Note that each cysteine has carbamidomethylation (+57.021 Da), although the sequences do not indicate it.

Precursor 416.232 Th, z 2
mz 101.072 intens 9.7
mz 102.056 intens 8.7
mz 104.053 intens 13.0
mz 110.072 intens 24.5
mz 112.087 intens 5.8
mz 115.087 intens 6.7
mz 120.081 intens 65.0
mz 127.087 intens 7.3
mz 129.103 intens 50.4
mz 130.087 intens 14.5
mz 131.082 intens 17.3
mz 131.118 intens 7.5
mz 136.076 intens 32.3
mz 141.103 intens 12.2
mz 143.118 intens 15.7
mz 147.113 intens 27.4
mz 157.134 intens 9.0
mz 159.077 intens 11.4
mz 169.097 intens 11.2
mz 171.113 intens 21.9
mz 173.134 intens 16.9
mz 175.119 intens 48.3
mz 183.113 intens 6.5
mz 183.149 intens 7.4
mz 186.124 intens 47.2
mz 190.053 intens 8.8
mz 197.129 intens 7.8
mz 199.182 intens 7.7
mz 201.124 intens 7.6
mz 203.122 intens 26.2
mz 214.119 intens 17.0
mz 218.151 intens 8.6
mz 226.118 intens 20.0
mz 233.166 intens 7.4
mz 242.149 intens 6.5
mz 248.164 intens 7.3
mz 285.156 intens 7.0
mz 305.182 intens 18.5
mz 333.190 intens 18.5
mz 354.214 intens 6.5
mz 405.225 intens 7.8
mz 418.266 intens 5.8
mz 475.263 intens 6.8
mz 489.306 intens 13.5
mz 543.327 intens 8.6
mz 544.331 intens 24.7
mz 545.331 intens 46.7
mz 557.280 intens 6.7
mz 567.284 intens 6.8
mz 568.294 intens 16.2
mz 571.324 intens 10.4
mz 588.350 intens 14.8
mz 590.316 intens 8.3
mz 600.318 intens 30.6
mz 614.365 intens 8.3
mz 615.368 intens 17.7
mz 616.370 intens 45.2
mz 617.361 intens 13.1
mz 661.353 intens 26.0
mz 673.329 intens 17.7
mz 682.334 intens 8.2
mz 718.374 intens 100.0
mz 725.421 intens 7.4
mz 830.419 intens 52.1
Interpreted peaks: 147.11 -> y(1); 218.15 -> y(2); 305.18 -> y(3); 418.27 -> y(4); 489.31 -> y(5); 661.35 -> y(7); 718.37 -> y(8); 171.11 -> b(2); 129.10 -> y(1)-H2O; 130.09 -> y(1)-NH3; 201.12 -> y(2)-NH3; 143.12 -> a(2)
Candidate: LGGDALSAK (99%)
Modified residues: none
Theoretical neutral mass: 830.4498 Da
Intensity explained: 26%
Backbone bonds with an ion: 7 of 8
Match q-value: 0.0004
Protein: Proteasome regulatory non-ATP-ase subunit 5 (Tb10.70.6360, Q38C86)
Protein positions: 61-69
Organism: Trypanosoma brucei
Neutral mass: 830.449 Da
Stretches of unproven order: G3-D4

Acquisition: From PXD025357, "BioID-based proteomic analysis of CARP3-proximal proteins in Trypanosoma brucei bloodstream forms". The sample is from Trypanosoma brucei. The sample: material: cells; time: bloodstream form. Enzyme used for proteolysis: trypsin. Source instrument: Q Exactive. Note that fragments of known charge are reported as if singly charged.